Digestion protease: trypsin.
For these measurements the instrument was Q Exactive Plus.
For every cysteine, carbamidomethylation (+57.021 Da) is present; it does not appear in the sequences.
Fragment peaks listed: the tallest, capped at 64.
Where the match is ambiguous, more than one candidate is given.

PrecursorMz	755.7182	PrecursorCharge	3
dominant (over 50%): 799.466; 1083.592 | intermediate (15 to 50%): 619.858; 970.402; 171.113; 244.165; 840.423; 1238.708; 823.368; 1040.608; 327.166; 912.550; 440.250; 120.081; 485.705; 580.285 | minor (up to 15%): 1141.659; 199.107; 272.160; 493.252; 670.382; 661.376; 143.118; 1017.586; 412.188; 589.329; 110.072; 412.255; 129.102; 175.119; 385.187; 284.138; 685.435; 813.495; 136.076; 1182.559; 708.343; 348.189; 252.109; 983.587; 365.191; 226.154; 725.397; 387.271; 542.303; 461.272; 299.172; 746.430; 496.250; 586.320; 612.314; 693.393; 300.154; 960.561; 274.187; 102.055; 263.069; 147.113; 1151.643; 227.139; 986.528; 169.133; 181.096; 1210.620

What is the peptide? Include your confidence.
1) NHIQSQDM[+15.9949]IVPWTINIDPK (confident, 99%)

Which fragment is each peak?
147.113 = y1, 244.165 = y2, 586.320 = y5, 986.528 = y8, 1083.592 = y9, 252.109 = b2, 365.191 = b3, 493.252 = b4, 580.285 = b5, 708.343 = b6, 823.368 = b7, 412.188 = b7++, 970.402 = b8, 485.705 = b8++, 1182.559 = b10, 840.423 = b14++, 129.102 = y1-H2O, 226.154 = y2-H2O, 227.139 = y2-NH3, 385.187 = PWT internal, 612.314 = PWTIN internal, 725.397 = PWTINI internal, 110.072 = H immonium

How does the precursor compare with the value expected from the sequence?
Calculation gives m/z 755.7159, hence an error of +3.0 ppm.

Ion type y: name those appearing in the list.
y1, y2, y5, y8 and y9.